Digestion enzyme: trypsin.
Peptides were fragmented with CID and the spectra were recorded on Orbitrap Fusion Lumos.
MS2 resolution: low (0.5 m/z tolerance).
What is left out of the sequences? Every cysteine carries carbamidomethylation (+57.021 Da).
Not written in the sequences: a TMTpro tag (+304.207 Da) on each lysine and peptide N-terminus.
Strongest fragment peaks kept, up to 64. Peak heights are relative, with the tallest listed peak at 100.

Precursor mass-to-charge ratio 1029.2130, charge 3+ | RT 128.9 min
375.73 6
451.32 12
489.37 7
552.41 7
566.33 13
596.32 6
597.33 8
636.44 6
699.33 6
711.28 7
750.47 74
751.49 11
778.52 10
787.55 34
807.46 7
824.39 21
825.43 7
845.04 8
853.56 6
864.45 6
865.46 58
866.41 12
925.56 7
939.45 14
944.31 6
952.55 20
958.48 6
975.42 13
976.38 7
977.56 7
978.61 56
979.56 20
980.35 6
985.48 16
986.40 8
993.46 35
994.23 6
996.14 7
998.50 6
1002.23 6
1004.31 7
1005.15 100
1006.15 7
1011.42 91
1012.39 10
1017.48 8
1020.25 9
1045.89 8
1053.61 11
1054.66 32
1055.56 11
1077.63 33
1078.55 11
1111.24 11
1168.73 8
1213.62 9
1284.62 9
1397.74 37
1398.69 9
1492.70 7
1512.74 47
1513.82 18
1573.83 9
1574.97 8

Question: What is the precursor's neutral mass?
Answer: 3084.617 Da. Working: subtract the proton mass 1.00728 from the m/z, then multiply by 3.

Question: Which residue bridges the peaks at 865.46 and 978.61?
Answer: The peaks are 113.15 apart, matching leucine or isoleucine (L/I) with residue mass 113.08.

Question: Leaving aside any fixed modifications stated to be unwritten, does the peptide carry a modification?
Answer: No, there is none to report.

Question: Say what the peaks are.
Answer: y1 = 451.32, y2 = 552.41, y4 = 750.47, y4++ = 375.73, y5 = 865.46, y6 = 978.61, y7 = 1077.63, y12 = 1573.83, y12++ = 787.55, y13++ = 845.04, b2 = 489.37, b5 = 853.56, b6 = 952.55, b7 = 1053.61, b8 = 1213.62, b9 = 1284.62, b10 = 1397.74, b11 = 1512.74, b16++ = 1005.15, b17++ = 1054.66, b18++ = 1111.24, b19++ = 1168.73, b15-H2O++ = 939.45, b16-H2O++ = 996.14, b4-H2O or y12-H2O++ = 778.52, y4 isotope = 751.49, y5 isotope = 866.41, y6 isotope = 979.56, y7 isotope = 1078.55, b10 isotope = 1398.69, b11 isotope = 1513.82, y12 isotope = 1574.97

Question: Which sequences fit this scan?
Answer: {"ALFCGVTCALDPDGNLVLDPTTK": 0.99}

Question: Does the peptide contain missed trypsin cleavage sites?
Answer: None.

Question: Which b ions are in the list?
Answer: b2, b5, b6, b7, b8, b9, b10, b11, b16, b17, b18 and b19.

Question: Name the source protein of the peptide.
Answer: Exosome complex component RRP46 (Exosc5, A0A8I6GHQ8), residues 185 to 207 (shared; other genes: 1).

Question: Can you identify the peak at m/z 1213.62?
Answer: That's b8 at m/z 1213.62, in other words the first 8 residues (ALFCGVTC), charge 1+.